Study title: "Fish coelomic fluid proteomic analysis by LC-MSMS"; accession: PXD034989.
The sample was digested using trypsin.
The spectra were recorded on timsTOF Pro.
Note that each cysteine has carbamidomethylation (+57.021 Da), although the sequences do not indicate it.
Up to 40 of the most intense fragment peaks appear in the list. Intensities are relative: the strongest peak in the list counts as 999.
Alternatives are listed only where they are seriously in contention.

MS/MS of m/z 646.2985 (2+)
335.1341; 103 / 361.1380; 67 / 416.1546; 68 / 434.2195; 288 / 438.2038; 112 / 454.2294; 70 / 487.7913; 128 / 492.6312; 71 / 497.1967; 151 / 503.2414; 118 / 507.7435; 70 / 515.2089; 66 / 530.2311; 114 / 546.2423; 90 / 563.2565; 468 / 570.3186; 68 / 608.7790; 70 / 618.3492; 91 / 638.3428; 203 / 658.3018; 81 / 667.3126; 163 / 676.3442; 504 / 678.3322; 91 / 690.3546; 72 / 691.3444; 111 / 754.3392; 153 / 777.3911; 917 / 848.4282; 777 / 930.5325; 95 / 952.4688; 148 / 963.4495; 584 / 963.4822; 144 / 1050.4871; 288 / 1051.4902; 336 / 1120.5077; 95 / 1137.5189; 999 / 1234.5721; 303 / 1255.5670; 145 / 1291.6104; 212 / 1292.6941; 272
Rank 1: GPSSDATLECVR [almost certain]
Calculated mass: 1290.5874 Da
Backbone bonds with an ion: 9 of 11
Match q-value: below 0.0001
Residues the ladder does not order: C10-R12
Peak assignments: y(10) (1137.5189); y(6) (777.3911); y(7) (848.4282); y(8) (963.4495); y(5) (676.3442); y(4) (563.2565); y(9) isotope (1051.4902); y(11) (1234.5721); y(3) (434.2195); y(9) (1050.4871); b(6)-H2O (497.1967); y(11)-H2O++ (608.7790); SSDA internal (361.1380); b(6) (515.2089)